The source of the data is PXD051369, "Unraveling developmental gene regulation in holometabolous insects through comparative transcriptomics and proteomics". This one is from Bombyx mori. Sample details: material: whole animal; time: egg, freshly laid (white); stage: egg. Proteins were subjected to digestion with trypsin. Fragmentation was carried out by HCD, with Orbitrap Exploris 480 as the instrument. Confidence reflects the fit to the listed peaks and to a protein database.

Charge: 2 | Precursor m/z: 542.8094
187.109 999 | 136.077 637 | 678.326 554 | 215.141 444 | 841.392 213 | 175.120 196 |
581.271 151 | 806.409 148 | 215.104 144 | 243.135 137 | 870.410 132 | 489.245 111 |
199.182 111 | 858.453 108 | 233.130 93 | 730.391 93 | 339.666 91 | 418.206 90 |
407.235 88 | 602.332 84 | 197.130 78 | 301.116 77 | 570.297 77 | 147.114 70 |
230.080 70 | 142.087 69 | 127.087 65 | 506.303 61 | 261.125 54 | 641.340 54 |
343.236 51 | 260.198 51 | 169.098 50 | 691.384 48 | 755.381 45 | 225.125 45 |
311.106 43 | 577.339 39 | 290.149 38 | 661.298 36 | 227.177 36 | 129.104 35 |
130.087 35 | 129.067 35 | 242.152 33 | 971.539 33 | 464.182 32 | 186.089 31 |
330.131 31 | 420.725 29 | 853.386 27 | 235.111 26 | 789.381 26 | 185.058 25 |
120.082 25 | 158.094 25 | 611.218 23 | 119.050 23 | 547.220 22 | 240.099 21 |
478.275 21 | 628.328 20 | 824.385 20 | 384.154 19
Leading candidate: ILQQIAQDR (90%)
Modified residues: none | Matched intensity: 15% | Bond coverage: 8 of 8 | Residues the ladder does not order: none
Assigned peaks: {"y1": 175.120, "y4": 489.245, "a2": 199.182, "y7": 858.453, "y6": 730.391, "y3": 418.206, "y5": 602.332, "y2": 290.149, "b2": 227.177, "y8": 971.539, "y7-H2O^2": 420.725, "y1-NH3": 158.094}
Probable co-eluting peptide: DVDNAYM[+15.9949]IK (2+), giving y1 147.114, b2 215.104, y2 260.198, b3 330.131, y3 407.235, y4 570.297, y5 641.340, y6 755.381, y7 870.410